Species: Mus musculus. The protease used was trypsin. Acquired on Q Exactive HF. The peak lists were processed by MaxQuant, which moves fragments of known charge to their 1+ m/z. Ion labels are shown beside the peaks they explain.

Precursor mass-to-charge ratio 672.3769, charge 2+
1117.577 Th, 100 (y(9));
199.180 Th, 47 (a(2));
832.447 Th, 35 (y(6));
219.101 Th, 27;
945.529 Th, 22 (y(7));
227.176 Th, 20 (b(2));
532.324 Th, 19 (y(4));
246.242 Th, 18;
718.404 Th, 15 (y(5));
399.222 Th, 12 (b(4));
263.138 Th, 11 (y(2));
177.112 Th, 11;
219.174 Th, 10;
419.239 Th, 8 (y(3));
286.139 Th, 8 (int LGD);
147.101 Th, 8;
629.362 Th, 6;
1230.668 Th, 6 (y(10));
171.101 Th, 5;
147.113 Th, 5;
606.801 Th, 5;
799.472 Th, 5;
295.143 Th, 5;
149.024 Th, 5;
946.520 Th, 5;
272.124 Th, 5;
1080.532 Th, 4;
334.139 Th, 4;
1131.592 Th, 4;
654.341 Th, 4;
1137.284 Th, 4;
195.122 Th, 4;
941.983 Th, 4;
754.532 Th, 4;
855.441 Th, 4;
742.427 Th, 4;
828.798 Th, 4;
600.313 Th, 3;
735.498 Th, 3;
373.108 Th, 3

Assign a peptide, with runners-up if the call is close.
LLGDINWLRPF, probability 99%

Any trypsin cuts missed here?
None present.

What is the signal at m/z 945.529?
The peak at m/z 945.529 is assigned to y(7), which represents the last 7 residues (INWLRPF), charge 1+.

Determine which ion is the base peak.
m/z 1117.577 = y(9); the last 9 residues (GDINWLRPF), charge 1+.

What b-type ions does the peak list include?
b2 and b4.